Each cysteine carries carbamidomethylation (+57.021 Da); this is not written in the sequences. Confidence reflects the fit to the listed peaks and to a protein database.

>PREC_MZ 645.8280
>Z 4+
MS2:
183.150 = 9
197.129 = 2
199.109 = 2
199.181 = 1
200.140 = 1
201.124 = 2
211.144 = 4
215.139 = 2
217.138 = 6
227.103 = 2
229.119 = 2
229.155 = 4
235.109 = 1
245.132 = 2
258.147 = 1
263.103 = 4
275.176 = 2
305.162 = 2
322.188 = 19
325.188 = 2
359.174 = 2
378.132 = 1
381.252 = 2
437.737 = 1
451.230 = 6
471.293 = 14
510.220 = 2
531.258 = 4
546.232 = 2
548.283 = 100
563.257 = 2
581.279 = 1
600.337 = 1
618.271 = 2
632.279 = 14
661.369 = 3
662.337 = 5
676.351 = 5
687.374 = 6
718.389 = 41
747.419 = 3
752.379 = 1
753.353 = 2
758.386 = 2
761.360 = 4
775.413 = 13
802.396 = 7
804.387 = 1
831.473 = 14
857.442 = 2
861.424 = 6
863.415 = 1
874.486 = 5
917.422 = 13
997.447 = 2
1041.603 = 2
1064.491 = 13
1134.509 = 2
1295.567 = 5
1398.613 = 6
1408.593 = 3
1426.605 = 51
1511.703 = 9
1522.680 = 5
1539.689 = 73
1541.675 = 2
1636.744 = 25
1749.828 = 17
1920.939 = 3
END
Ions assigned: y2+ +FR at 322.19 | y3+ +E at 451.23 | y4+ +P at 548.28 | y5+ +L at 661.37 | y6+ +G at 718.39 | y7+ +L at 831.47 | y9+ +PI at 1041.60 | b2+ +MI at 245.13 | b9+ at 997.45 | b10+ +H at 1134.51 | b11++ +E at 632.28 | b12+ +Y at 1426.61 | b13+ +L at 1539.69 | b14+ +P at 1636.74 | b15+ +I at 1749.83 | y2-NH3+ at 305.16 | y4-NH3+ at 531.26 | b12-H2O+ at 1408.59 | b13-NH3+ at 1522.68 | a2+ at 217.14 | a12+ at 1398.61 | a13+ at 1511.70 | internal LP-CO at 183.15 | internal PE-CO at 199.11 | internal SL at 201.12 | internal LP at 211.14 | internal PE at 227.10 | internal PILG at 381.25
Likeliest peptide: MIADDHSLNHEYLPILGLPEFR - very high
Chemical formula: C117H178N30O34S; Calculated mass: 2579.2842 Da; Precursor mass error: -0.5 ppm; Intensity explained: 74%; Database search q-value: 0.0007; Protein: Aspartate aminotransferase (got1, Q7ZUW8); Position in protein: 57-78; Protein's organism: Danio rerio; Observed mass: 2579.283 Da

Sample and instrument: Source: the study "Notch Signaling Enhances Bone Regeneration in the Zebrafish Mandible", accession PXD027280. Material from Danio rerio was analysed. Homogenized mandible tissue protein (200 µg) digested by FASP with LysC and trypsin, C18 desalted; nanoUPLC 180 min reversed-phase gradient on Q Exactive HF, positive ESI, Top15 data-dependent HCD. Recorded for this sample: material: regenerating mandible tissue. The proteins underwent trypsin digestion. Instrument = Q Exactive HF. These are deconvoluted peaks, so an ion of higher charge, the precursor included, can appear at its 1+ m/z.